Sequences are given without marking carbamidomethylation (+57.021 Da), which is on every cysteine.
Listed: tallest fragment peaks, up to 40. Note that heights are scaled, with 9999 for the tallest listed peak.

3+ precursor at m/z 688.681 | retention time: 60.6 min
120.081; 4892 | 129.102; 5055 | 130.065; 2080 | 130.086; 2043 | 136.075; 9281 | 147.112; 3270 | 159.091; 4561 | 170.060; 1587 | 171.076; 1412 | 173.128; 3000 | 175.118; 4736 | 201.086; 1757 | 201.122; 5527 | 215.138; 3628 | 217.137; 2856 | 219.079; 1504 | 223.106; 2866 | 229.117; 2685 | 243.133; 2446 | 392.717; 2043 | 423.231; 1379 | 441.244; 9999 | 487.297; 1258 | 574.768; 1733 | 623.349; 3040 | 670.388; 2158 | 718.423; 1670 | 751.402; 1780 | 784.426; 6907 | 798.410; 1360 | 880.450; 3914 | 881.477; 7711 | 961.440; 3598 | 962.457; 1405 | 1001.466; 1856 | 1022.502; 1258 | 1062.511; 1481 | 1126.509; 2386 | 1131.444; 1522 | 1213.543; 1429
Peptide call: WGPEEDKVELPPAELAQR (confidence 60%)
Observed mass: 2063.021 Da
Peak identities: 159.091 = imm(W), 175.118 = y1, 392.717 = y7 2+, 441.244 = y8 2+, 487.297 = y4, 784.426 = y7, 881.477 = y8

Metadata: Sample organism: Mus musculus. Sample conditions: material: male germ cells; fraction: fraction 1. Digestion was done with trypsin. Note that the data were acquired on Q Exactive HF with HCD fragmentation.